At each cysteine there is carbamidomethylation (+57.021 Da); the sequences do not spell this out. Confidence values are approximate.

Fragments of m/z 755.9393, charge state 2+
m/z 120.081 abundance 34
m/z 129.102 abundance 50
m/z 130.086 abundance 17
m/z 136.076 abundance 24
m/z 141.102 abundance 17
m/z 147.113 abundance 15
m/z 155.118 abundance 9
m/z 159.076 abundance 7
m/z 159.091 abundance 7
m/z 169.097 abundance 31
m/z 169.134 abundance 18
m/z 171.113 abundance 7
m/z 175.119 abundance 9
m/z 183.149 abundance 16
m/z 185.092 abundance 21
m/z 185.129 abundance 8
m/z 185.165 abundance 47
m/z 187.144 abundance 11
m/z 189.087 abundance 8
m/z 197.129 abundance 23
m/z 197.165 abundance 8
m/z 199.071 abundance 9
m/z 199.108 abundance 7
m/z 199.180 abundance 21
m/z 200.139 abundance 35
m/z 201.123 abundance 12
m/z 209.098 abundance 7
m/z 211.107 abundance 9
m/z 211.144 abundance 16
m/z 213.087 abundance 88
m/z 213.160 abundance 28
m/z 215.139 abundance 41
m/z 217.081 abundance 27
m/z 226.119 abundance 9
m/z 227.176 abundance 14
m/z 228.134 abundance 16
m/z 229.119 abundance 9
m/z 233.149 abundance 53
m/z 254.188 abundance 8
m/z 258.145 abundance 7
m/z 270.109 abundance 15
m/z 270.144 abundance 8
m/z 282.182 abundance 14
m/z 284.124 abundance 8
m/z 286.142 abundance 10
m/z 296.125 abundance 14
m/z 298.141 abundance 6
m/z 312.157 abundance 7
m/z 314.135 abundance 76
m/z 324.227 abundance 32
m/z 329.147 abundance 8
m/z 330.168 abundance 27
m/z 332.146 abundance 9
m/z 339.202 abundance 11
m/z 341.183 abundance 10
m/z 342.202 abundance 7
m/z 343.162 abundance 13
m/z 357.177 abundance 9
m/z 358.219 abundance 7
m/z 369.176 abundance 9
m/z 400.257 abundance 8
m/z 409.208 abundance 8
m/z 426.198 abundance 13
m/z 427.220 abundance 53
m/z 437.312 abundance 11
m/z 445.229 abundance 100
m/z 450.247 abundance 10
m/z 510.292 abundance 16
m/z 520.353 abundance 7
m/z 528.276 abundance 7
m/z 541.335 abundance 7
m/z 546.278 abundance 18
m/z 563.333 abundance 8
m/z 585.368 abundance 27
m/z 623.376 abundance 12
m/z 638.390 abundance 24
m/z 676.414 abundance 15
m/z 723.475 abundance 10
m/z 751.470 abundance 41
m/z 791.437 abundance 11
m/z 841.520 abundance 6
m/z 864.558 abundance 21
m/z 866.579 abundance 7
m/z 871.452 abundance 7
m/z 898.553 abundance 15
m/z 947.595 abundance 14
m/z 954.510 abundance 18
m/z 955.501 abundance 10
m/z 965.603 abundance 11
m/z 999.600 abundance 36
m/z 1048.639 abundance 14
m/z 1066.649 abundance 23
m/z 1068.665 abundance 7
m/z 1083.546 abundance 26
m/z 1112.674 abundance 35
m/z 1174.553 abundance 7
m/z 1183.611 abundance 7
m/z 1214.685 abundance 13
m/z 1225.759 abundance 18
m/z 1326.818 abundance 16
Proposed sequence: KLDAPILLTTPDTL (strong, 90%)
Elemental formula: C69H119N15O22 | Theoretical neutral mass: 1509.8654 Da | Error: -0.9 ppm | Explained intensity: 34% | Cleavages seen: 6 of 13 | Measured neutral mass: 1509.864 Da | Order not fixed by the main ion series: K1-I6, P11-D12, T13-L14
Assignments: 445.229 y_4, 314.135 internal TPD, 427.220 y_4-H2O, 233.149 y_2, 751.470 b_7, 215.139 y_2-H2O, 324.227 internal PIL, 330.168 y_3-H2O, 638.390 b_6, 1066.649 b_10, 864.558 b_8, 546.278 y_5, 296.125 internal TPD-H2O, 282.182 internal API, 1048.639 b_10-H2O, 947.595 b_9-H2O, 437.312 internal PILL, 965.603 b_9, 339.202 b_3-H2O, 723.475 a_7, 284.124 internal DAP

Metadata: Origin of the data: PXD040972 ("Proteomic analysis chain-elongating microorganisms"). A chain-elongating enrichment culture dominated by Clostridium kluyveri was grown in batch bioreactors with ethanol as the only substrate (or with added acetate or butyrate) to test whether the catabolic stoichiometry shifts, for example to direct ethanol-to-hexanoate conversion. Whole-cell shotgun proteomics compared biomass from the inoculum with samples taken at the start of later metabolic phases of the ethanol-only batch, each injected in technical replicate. Cell pellets lysed by bead beating in TEAB/NaDOC/B-PER, TCA precipitation, reduction, alkylation, trypsin digestion, HLB SPE; nanoLC C18 (EASY-nLC 1200) with Q Exactive Plus Orbitrap, DDA top 10, label-free quantification. Sample conditions: organism: Clostridium kluyveri-dominated enrichment culture; material: cell pellet; medium: mineral medium. Peptides were produced with trypsin as the protease. The peptide ions were fragmented by HCD.